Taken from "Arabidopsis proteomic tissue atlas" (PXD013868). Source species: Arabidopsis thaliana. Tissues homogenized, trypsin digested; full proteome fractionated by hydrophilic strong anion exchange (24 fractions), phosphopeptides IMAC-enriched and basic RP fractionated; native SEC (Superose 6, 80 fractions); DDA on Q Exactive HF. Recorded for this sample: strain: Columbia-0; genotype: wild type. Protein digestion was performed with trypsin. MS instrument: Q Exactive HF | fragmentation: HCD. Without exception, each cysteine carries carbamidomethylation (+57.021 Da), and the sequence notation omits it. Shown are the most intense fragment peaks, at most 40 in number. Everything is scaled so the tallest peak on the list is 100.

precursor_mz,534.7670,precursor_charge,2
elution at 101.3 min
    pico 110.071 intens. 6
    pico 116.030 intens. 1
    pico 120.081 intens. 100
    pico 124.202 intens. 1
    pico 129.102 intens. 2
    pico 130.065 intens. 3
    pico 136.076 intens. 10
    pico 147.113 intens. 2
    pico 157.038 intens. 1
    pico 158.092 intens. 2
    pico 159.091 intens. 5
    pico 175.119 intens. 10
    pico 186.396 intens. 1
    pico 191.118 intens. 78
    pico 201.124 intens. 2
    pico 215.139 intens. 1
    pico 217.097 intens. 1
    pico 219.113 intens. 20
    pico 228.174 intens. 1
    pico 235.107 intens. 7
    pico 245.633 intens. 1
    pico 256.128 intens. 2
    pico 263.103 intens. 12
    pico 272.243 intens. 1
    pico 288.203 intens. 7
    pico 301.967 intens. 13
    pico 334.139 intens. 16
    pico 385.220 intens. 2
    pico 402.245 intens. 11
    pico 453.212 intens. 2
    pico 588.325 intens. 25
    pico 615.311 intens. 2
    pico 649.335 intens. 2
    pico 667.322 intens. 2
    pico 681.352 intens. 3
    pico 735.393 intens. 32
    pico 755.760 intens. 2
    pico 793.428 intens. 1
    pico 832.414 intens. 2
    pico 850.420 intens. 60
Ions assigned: 175.119 (y1); 288.203 (y2); 402.245 (y3); 588.325 (y4); 735.393 (y5); 850.420 (y6); 219.113 (b2); 334.139 (b3); 158.092 (y1-NH3); 385.220 (y3-NH3); 832.414 (y6-H2O); 191.118 (a2); 235.107 (int. FD-CO); 263.103 (int. FD); 120.081 (Imm-F); 159.091 (Imm-W)
Peptide: AFDFWNLR
Conf.: secure, 99%
Molecular formula: C52H69N13O12
Theoretical neutral mass: 1067.5189 Da
Precursor mass error: +0.5 ppm
Intensity explained: 86%
Backbone bonds with an ion: 6 of 7
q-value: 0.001
Neutral mass: 1067.519 Da
Cleavage: one end was not made by the enzyme